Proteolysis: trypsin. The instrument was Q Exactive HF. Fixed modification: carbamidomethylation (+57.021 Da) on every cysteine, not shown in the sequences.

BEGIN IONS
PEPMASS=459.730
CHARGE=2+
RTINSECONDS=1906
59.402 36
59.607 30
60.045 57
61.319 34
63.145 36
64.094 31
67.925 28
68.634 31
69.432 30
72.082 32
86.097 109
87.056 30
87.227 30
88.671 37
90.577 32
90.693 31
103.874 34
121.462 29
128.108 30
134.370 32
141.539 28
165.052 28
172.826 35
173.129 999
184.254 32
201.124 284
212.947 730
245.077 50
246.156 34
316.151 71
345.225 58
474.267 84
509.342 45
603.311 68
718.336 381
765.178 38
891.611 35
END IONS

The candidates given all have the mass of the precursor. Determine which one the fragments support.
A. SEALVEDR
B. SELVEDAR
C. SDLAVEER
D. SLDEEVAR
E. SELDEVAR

D - SLDEEVAR. Match counts for b and y ions: 0 for A, 1 for B, 2 for C, 7 for D and 3 for E.

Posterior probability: 0.99
Labelled peaks: 246.156 y2, 345.225 y3, 474.267 y4, 603.311 y5, 718.336 y6, 201.124 b2, 316.151 b3, 60.045 a1, 173.129 a2, 245.077 int. DE, 72.082 V immonium, 86.097 L/I immonium